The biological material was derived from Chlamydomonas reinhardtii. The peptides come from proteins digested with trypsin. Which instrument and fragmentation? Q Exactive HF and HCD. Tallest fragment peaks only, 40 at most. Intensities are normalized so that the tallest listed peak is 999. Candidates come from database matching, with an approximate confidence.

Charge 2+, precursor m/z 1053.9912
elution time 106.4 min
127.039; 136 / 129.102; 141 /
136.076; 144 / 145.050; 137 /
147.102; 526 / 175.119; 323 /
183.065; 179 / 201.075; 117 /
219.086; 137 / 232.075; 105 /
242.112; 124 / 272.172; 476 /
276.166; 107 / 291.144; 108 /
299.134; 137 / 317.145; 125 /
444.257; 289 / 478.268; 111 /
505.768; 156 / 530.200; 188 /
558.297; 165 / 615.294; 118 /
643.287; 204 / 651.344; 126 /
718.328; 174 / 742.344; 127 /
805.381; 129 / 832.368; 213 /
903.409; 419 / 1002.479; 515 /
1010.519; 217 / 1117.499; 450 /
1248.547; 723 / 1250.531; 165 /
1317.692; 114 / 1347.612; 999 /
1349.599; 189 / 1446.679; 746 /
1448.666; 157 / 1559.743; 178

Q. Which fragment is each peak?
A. 175.119 = y1 +R; 276.166 = y2 +T; 444.257 = y4 +PA; 558.297 = y5 +N; 718.328 = y6 +C(+57.02); 832.368 = y7 +N; 903.409 = y8 +A; 1002.479 = y9 +V; 1117.499 = y10 +D; 1248.547 = y11 +M; 1347.612 = y12 +V; 1446.679 = y13 +V; 232.075 = b2 +AC(+57.02); 530.200 = b6-H2O; 643.287 = b7-H2O; 317.145 = int TGGT

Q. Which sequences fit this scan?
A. AC(+57.02)TGGTIVVMDVANC(+57.02)NPATR, firm

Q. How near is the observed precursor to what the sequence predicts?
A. That is an error of +1.1 ppm, since the calculated m/z is 1053.9901.

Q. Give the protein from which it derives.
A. Nephrocystin 3-like N-terminal domain-containing protein (CHLRE_01g039500v5, A0A2K3E799), residues 186 to 205.